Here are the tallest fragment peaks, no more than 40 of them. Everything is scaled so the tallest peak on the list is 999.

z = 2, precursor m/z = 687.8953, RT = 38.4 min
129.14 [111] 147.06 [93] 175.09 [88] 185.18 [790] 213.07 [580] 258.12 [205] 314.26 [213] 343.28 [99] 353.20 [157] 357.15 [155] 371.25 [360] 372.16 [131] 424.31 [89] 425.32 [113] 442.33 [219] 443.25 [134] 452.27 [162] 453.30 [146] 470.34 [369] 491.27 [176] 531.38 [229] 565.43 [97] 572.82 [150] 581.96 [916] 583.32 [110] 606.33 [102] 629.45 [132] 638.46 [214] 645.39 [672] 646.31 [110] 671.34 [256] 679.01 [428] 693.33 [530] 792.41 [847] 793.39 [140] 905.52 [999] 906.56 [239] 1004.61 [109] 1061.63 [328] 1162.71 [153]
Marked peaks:
147.06	y1
491.27	y4
606.33	y5
693.33	y6
792.41	y7
905.52	y8
1004.61	y9
1061.63	y10
531.38	y10 2+
1162.71	y11
581.96	y11 2+
638.46	y12 2+
213.07	b2
314.26	b3
371.25	b4
470.34	b5
583.32	b6
129.14	y1-H2O
572.82	y11-H2O 2+
629.45	y12-H2O 2+
353.20	b4-H2O
452.27	b5-H2O
565.43	b6-H2O
185.18	a2
343.28	a4
442.33	a5
679.01	p-H2O 2+
372.16	b4 isotope
793.39	y7 isotope
906.56	y8 isotope
Sequence: VLTGVIVSDKTDK (near certain, 99%)
PTMs: none; Molecular formula: C60H107N15O21; Calculated mass: 1373.7766 Da; Precursor mass error: -0.4 ppm; Bonds covered: 10 of 12; Protein: Small ribosomal subunit protein uS17 (rpsQ, A0ABU5LV96); Protein positions: 5-17; Measured neutral mass: 1373.776 Da; Residues whose order the peaks leave open: K10-D12

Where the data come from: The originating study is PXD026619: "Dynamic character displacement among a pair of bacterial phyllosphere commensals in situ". Organisms in this study: Rhizobium sp. Leaf68 and Sphingomonas sp. Leaf257. Digestion: trypsin. The spectra come from Orbitrap Fusion, and fragmentation was by HCD. Fragment masses are of low resolution, good to about 0.5 m/z.